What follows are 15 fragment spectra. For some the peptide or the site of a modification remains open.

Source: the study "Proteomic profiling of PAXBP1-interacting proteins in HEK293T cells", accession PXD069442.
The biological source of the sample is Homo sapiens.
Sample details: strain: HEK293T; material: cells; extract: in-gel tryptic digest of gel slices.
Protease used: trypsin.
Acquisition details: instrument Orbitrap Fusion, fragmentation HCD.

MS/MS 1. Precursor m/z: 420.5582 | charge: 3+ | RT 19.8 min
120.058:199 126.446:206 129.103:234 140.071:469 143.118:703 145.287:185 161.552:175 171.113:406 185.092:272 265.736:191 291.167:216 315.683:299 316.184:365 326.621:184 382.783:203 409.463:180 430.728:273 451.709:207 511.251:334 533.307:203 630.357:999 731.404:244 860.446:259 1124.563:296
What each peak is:
| m/z | ion |
|---|---|
| 291.17 | y3 |
| 533.31 | y5 |
| 630.36 | y6 |
| 315.68 | y6^2 |
| 731.40 | y7 |
| 860.45 | y8 |
| 430.73 | y8^2 |
| 129.10 | y1-18 |
| 511.25 | b5-18 |
Candidate sequences:
* QTGIETPNKSGK (probable, 90%)

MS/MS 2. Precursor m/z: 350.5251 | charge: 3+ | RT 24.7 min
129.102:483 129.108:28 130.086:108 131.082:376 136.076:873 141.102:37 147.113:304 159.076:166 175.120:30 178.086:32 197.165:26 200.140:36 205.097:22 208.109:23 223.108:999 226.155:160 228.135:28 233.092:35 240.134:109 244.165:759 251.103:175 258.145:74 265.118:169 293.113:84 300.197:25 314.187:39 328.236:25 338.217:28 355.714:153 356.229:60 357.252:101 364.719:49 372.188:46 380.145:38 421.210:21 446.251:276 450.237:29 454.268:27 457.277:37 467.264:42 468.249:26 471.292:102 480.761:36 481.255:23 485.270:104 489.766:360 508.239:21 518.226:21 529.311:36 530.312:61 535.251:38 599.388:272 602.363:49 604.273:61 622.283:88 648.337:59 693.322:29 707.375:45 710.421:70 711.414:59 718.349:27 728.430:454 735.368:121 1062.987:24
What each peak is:
| m/z | ion |
|---|---|
| 147.11 | y1 |
| 244.17 | y2 |
| 357.25 | y3 |
| 471.29 | y4 |
| 599.39 | y5 |
| 300.20 | y5^2 |
| 728.43 | y6 |
| 364.72 | y6^2 |
| 446.25 | y7^2 |
| 489.77 | y8^2 |
| 159.08 | b2 |
| 693.32 | b6 |
| 129.10 | y1-18 |
| 130.09 | y1-17 |
| 226.16 | y2-18 |
| 454.27 | y4-17 |
| 710.42 | y6-18 |
| 355.71 | y6-18^2 |
| 480.76 | y8-18^2 |
| 481.26 | y8-17^2 |
| 131.08 | a2 |
| 200.14 | int. NL-28 |
| 223.11 | int. SY-28 |
| 228.14 | int. NL |
| 233.09 | int. SY-18 |
| 240.13 | int. EK-18 |
| 251.10 | int. SY |
| 258.15 | int. EK |
| 265.12 | int. YE-28 |
| 293.11 | int. YE |
| 356.23 | int. KNL |
| 372.19 | int. EKN |
| 380.15 | int. SYE |
| 421.21 | int. YEK |
| 485.27 | int. EKNL |
| 508.24 | int. SYEK |
| 535.25 | int. YEKN |
| 136.08 | Y immonium |
Candidate sequences:
* ASYEKNLPK (secure, 99%)

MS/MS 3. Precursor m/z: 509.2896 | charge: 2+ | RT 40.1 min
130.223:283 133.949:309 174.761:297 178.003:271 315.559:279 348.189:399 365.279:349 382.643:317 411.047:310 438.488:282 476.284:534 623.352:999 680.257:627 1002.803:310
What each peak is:
| m/z | ion |
|---|---|
| 348.19 | y3 |
| 476.28 | y4 |
| 623.35 | y5 |
Candidate sequences:
* (-17.03)-QGIIFKNSK (probable, 90%)

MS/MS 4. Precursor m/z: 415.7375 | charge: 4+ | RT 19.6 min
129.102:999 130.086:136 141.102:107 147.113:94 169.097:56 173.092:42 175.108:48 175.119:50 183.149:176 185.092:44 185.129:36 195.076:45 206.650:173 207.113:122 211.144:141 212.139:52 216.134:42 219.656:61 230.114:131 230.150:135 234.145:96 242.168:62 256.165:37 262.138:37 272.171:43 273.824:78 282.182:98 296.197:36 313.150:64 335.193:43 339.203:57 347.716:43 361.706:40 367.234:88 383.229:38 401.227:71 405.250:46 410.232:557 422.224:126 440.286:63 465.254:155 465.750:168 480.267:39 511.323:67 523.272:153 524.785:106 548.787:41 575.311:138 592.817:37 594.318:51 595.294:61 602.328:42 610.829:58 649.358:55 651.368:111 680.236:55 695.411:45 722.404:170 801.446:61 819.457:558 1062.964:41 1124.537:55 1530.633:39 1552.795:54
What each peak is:
| m/z | ion |
|---|---|
| 147.11 | y1 |
| 234.15 | y2 |
| 335.19 | y3 |
| 422.22 | y4 |
| 523.27 | y5 |
| 262.14 | y5^2 |
| 651.37 | y6 |
| 722.40 | y7 |
| 361.71 | y7^2 |
| 819.46 | y8 |
| 410.23 | y8^2 |
| 273.82 | y8^3 |
| 524.79 | y10^2 |
| 575.31 | y11^2 |
| 610.83 | y12^2 |
| 230.15 | b2 |
| 440.29 | b4 |
| 511.32 | b5 |
| 256.17 | b5^2 |
| 129.10 | y1-18 |
| 130.09 | y1-17 |
| 216.13 | y2-18 |
| 801.45 | y8-18 |
| 401.23 | y8-18^2 |
| 465.25 | y9-18^2 |
| 465.75 | y9-17^2 |
| 212.14 | b2-18 |
| 695.41 | b7-18 |
| 141.10 | int. PA-28 |
| 169.10 | int. PA |
| 173.09 | int. AT |
| 183.15 | int. PL-28 |
| 185.13 | int. LA |
| 211.14 | int. PL |
| 230.11 | int. TQ |
| 282.18 | int. PLA |
| 383.23 | int. PLAT |
Candidate sequences:
* TKPLATTQPAKTSTSK (secure, 99%)

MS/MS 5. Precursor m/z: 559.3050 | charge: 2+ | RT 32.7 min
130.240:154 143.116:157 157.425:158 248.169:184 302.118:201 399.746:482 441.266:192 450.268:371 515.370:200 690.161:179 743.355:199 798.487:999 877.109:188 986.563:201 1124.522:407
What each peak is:
| m/z | ion |
|---|---|
| 515.37 | y4 |
| 798.49 | y7 |
| 399.75 | y7^2 |
| 450.27 | y8^2 |
| 986.56 | y9 |
| 441.27 | y8-18^2 |
| 302.12 | b3-18 |
Candidate sequences:
* MSTPADKVLR (probable, 90%)

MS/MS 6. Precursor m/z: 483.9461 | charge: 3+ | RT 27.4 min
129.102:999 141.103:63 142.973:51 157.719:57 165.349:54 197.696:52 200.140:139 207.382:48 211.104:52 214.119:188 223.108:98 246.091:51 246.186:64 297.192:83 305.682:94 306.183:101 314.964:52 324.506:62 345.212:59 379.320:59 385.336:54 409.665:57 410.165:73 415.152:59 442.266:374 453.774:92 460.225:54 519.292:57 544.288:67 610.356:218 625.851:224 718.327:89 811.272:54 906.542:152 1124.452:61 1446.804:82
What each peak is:
| m/z | ion |
|---|---|
| 345.21 | y3 |
| 442.27 | y4 |
| 610.36 | y6 |
| 305.68 | y6^2 |
| 906.54 | y9 |
| 453.77 | y9^2 |
| 519.29 | y10^2 |
| 625.85 | y12^2 |
| 200.14 | b2 |
| 544.29 | b5 |
| 129.10 | y1-18 |
| 141.10 | b3-18^2 |
| 297.19 | int. PAK |
Candidate sequences:
* AKVNMPAKPAPPTK (probable, 90%)

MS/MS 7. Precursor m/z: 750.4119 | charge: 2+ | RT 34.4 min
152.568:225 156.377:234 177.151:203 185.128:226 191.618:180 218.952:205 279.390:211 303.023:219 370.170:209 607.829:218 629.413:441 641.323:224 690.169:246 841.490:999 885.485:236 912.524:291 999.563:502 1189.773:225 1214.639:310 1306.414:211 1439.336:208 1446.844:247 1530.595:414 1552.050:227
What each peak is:
| m/z | ion |
|---|---|
| 629.41 | y5 |
| 841.49 | y7 |
| 912.52 | y8 |
| 999.56 | y9 |
| 1214.64 | y11 |
| 607.83 | y11^2 |
| 185.13 | b2 |
| 641.32 | b7-18 |
Candidate sequences:
* LATNTSAPDLKNVR (probable, 90%)

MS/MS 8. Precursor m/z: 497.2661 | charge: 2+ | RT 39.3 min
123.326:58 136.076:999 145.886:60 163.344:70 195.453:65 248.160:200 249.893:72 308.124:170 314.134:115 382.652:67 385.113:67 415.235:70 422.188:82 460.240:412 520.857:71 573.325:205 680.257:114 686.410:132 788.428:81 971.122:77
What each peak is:
| m/z | ion |
|---|---|
| 248.16 | y2 |
| 460.24 | y4 |
| 573.33 | y5 |
| 686.41 | y6 |
| 308.12 | b3 |
| 314.13 | int. PDT |
| 136.08 | Y immonium |
Candidate sequences:
* SGYLLPDTK (secure, 99%)

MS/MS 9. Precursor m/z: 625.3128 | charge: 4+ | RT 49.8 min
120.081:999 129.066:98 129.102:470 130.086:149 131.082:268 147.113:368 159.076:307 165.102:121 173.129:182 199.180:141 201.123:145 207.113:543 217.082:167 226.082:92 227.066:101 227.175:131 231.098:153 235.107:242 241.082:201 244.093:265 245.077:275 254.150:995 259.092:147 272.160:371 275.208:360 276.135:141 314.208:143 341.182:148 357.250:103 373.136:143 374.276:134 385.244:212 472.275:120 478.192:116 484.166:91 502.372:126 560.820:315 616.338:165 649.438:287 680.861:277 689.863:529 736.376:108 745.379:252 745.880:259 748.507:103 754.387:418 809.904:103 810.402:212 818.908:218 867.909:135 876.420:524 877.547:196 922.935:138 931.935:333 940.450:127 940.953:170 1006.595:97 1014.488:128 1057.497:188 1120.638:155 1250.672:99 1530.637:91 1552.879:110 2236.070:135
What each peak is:
| m/z | ion |
|---|---|
| 147.11 | y1 |
| 275.21 | y2 |
| 374.28 | y3 |
| 502.37 | y4 |
| 649.44 | y5 |
| 748.51 | y6 |
| 877.55 | y7 |
| 1006.60 | y8 |
| 1120.64 | y9 |
| 560.82 | y9^2 |
| 689.86 | y11^2 |
| 754.39 | y12^2 |
| 818.91 | y13^2 |
| 876.42 | y14^2 |
| 940.45 | y15^2 |
| 1057.50 | y17^2 |
| 159.08 | b2 |
| 272.16 | b3 |
| 385.24 | b4 |
| 472.28 | b5 |
| 129.10 | y1-18 |
| 130.09 | y1-17 |
| 357.25 | y3-17 |
| 616.34 | y10-18^2 |
| 680.86 | y11-18^2 |
| 745.38 | y12-18^2 |
| 809.90 | y13-18^2 |
| 867.91 | y14-17^2 |
| 931.94 | y15-17^2 |
| 254.15 | b3-18 |
| 131.08 | a2 |
| 173.13 | int. SL-28 |
| 199.18 | int. LL-28 |
| 201.12 | int. SL |
| 207.11 | int. SF-28 |
| 217.08 | int. DE-28 |
| 227.07 | int. DE-18 |
| 227.18 | int. LL |
| 231.10 | int. EE-28 |
| 235.11 | int. SF |
| 241.08 | int. EE-18 |
| 244.09 | int. QD |
| 245.08 | int. DE |
| 259.09 | int. EE |
| 276.14 | int. FQ |
| 314.21 | int. SLL |
| 373.14 | int. QDE |
| 478.19 | int. SFQD |
| 120.08 | F immonium |
| 745.88 | y12-18^2 isotope |
| 940.95 | y15^2 isotope |
Candidate sequences:
* ASLLSFQDEEEENEEVFKVKK (secure, 99%)

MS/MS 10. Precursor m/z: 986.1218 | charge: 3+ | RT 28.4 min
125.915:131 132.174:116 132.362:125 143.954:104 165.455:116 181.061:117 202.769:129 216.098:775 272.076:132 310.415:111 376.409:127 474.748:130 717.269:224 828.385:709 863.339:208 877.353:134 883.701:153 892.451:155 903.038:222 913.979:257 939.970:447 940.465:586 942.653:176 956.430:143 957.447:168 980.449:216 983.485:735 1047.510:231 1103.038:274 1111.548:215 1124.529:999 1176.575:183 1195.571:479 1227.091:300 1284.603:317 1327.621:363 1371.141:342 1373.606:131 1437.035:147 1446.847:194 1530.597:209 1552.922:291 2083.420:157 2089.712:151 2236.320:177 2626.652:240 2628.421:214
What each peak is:
| m/z | ion |
|---|---|
| 828.39 | y8 |
| 1124.53 | y11 |
| 1195.57 | y12 |
| 939.97 | y20^2 |
| 983.49 | y21^2 |
| 1047.51 | y22^2 |
| 1111.55 | y23^2 |
| 1327.62 | y27^2 |
| 1371.14 | y28^2 |
| 216.10 | b2 |
| 863.34 | b8 |
| 1103.04 | y23-17^2 |
| 717.27 | b7-18 |
| 980.45 | precursor-17^3 |
| 940.47 | y20^2 isotope |
Candidate sequences:
* SQSSDTEQQSPTSGGGKVAPAQPSEEGPGR (probable, 90%)

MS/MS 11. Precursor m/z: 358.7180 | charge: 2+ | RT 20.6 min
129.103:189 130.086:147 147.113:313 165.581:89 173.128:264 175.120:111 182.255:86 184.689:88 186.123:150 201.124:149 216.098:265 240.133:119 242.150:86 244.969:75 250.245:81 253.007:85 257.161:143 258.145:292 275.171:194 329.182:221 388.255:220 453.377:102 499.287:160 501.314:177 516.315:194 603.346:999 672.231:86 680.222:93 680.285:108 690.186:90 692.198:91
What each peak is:
| m/z | ion |
|---|---|
| 147.11 | y1 |
| 275.17 | y2 |
| 388.26 | y3 |
| 516.32 | y5 |
| 603.35 | y6 |
| 201.12 | b2 |
| 258.15 | b3 |
| 329.18 | b4 |
| 129.10 | y1-18 |
| 130.09 | y1-17 |
| 257.16 | y2-18 |
| 499.29 | y5-17 |
| 240.13 | b3-18 |
| 173.13 | a2 |
| 216.10 | int. SGA |
| 242.15 | int. LQ |
Candidate sequences:
* LSGALQK (secure, 98%)

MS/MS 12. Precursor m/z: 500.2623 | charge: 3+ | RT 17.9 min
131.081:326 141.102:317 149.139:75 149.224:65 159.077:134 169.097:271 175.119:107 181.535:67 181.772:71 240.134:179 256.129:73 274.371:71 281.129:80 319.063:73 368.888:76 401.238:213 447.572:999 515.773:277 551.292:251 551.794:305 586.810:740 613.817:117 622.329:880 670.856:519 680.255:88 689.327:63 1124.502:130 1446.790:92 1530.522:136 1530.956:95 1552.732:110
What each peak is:
| m/z | ion |
|---|---|
| 175.12 | y1 |
| 401.24 | y7^2 |
| 515.77 | y10^2 |
| 551.29 | y11^2 |
| 586.81 | y12^2 |
| 622.33 | y13^2 |
| 670.86 | y14^2 |
| 447.57 | y14^3 |
| 159.08 | b2 |
| 256.13 | b3 |
| 613.82 | y13-17^2 |
| 131.08 | a2 |
| 141.10 | int. AP-28 |
| 169.10 | int. AP |
| 240.13 | int. APA |
| 551.79 | y11^2 isotope |
Candidate sequences:
* SAPAAAGGDKEAAARR (probable, 90%)

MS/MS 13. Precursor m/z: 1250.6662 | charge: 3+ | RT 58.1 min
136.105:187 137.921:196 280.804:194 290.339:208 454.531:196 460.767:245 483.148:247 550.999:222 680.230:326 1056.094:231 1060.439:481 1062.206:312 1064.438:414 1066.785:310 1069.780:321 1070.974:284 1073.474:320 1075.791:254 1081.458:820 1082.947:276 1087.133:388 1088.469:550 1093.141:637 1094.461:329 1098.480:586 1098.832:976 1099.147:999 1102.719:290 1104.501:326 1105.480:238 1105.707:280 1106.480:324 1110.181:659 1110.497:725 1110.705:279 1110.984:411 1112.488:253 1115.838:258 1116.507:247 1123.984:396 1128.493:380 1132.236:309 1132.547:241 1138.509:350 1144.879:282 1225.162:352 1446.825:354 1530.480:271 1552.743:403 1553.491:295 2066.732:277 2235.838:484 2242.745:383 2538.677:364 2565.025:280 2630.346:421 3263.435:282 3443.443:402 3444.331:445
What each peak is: none made
Candidate sequences: none found

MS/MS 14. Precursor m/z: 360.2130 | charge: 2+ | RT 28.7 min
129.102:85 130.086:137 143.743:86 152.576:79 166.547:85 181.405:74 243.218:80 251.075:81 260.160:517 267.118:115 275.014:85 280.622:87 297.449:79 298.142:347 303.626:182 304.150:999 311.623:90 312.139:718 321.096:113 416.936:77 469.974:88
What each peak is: none made
Candidate sequences: unassigned

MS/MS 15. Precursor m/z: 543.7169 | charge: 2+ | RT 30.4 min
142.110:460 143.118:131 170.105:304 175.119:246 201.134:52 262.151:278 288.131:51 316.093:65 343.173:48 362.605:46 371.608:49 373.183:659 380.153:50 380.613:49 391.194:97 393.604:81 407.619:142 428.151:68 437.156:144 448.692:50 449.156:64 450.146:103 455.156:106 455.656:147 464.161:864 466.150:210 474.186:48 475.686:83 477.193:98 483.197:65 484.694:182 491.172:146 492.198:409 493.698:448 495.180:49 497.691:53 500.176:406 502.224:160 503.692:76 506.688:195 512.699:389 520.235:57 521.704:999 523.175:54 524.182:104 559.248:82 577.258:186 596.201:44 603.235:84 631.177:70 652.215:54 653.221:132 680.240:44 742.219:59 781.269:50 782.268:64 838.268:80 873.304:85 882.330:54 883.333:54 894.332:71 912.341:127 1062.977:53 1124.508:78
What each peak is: none made
Candidate sequences: no confident match